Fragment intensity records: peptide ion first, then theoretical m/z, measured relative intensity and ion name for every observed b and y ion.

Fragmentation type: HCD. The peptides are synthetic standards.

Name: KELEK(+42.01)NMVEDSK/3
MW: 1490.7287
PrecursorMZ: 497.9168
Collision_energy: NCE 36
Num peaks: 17
147.113 42 y1
234.145 100 y2
258.145 13 b2
289.145 2 y5(2+)
335.692 5 b5(2+)
349.172 38 y3
371.229 20 b3
392.714 7 b6(2+)
458.234 2 b7(2+)
478.214 71 y4
500.271 17 b4
577.283 74 y5
670.377 15 b5
708.323 24 y6
784.420 35 b6
822.366 10 y7
915.460 8 b7

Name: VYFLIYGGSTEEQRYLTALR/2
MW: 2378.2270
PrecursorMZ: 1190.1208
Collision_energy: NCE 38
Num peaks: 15
175.119 40 y1
263.139 100 b2
288.203 2 y2
359.240 5 y3
410.207 91 b3
460.288 3 y4
523.292 24 b4
690.367 2 y11(2+)
736.435 14 y6
790.905 3 y14(2+)
872.437 10 y15(2+)
928.979 3 y16(2+)
985.521 7 y17(2+)
1020.595 7 y8
1059.055 3 y18(2+)

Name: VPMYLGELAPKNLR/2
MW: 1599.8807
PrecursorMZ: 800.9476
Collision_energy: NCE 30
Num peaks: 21
175.119 8 y1
197.128 21 b2
328.169 18 b3
491.232 21 b4
499.293 7 y9(2+)
555.835 6 y10(2+)
604.316 17 b5
627.394 39 y5
637.367 20 y11(2+)
698.431 36 y6
702.887 12 y12(2+)
751.413 78 y13(2+)
790.380 9 b7
811.515 27 y7
903.464 6 b8
940.557 18 y8
974.502 6 b9
997.579 100 y9
1110.663 48 y10
1273.726 25 y11
1404.767 19 y12

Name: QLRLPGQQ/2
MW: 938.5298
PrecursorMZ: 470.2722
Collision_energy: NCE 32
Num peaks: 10
147.076 100 y1
242.150 17 b2
333.208 13 b6(2+)
398.251 28 b3
429.209 23 y4
511.335 32 b4
665.409 61 b6
698.394 38 y6
793.468 87 b7
811.478 12 y7

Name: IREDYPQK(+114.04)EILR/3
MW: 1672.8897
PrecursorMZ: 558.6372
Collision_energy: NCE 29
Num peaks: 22
175.119 16 y1
257.635 1 b4(2+)
270.192 2 b2
288.203 13 y2
339.166 2 b5(2+)
386.737 9 y5(2+)
387.693 7 b6(2+)
399.235 1 b3
401.287 19 y3
451.722 2 b7(2+)
499.293 50 y7(2+)
514.262 63 b4
530.330 57 y4
572.791 8 b8(2+)
580.825 10 y8(2+)
637.312 3 b9(2+)
677.325 100 b5
693.854 2 b10(2+)
772.468 38 y5
900.526 13 y6
902.437 19 b7
997.579 5 y7

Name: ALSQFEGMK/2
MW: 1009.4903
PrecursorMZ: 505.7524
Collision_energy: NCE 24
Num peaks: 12
147.113 3 y1
185.128 32 b2
272.160 4 b3
335.175 5 y3
370.176 1 y6(2+)
413.692 14 y7(2+)
464.217 3 y4
470.234 6 y8(2+)
611.286 16 y5
739.344 9 y6
826.376 100 y7
939.460 2 y8